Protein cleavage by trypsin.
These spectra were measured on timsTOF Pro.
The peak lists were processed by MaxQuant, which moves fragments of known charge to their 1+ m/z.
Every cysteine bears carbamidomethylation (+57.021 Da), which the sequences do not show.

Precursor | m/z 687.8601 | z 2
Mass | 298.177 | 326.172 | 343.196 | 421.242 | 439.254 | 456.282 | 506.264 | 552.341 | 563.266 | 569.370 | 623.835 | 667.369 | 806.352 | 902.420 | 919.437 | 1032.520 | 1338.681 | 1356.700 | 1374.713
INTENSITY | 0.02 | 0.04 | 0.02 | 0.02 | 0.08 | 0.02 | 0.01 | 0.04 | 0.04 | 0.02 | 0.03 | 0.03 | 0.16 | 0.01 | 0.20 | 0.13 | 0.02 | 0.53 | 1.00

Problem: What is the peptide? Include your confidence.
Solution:
- QK(+86.04)ILDQSEAEK	90%

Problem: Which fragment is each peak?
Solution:
mz,ion
563.266,y5
806.352,y7
919.437,y8
1032.520,y9
623.835,y10^2
343.196,b2
456.282,b3
569.370,b4
902.420,y8-NH3
326.172,b2-NH3
439.254,b3-NH3
552.341,b4-NH3
667.369,b5-NH3
1374.713,precursor

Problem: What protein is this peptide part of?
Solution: Major vault protein (Mvp, Q9EQK5), residues 691 to 701.

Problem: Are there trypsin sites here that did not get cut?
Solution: No missed sites.